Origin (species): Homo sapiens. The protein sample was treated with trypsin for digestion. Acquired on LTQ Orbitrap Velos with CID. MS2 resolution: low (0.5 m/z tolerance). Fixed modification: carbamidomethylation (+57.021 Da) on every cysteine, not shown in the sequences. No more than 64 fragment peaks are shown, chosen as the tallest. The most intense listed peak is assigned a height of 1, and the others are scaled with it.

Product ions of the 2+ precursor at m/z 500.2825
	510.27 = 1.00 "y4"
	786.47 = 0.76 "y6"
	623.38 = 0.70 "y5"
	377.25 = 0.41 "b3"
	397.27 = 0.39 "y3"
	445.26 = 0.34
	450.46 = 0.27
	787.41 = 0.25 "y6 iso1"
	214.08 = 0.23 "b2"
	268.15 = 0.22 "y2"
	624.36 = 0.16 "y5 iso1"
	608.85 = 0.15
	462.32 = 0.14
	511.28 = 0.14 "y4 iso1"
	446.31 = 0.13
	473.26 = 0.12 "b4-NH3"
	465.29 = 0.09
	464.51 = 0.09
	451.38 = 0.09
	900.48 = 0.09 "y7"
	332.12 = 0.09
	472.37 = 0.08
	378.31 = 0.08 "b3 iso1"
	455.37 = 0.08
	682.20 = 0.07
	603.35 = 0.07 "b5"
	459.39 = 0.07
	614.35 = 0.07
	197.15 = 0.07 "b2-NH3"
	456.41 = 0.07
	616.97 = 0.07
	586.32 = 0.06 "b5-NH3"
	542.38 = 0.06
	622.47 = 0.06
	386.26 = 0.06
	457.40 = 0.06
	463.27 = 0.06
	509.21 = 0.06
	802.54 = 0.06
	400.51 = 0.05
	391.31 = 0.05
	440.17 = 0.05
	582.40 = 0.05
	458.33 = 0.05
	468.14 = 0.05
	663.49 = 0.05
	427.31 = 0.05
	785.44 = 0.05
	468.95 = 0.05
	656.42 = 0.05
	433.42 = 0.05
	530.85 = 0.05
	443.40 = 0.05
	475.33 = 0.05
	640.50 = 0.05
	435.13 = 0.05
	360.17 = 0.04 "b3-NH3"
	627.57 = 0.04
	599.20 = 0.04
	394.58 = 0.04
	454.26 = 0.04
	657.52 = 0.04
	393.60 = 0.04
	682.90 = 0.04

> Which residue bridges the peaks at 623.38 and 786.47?
The gap amounts to 163.09; the matching residue is tyrosine (Y) at residue mass 163.06.

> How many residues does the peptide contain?
8 amino acid residues.

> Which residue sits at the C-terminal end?
R, arginine.

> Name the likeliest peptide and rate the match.
VNYILESR(+6.02)
Confidence: confident, 99%

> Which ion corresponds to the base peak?
The ion y4 accounts for m/z 510.27: the last 4 residues (LESR), charge 1+.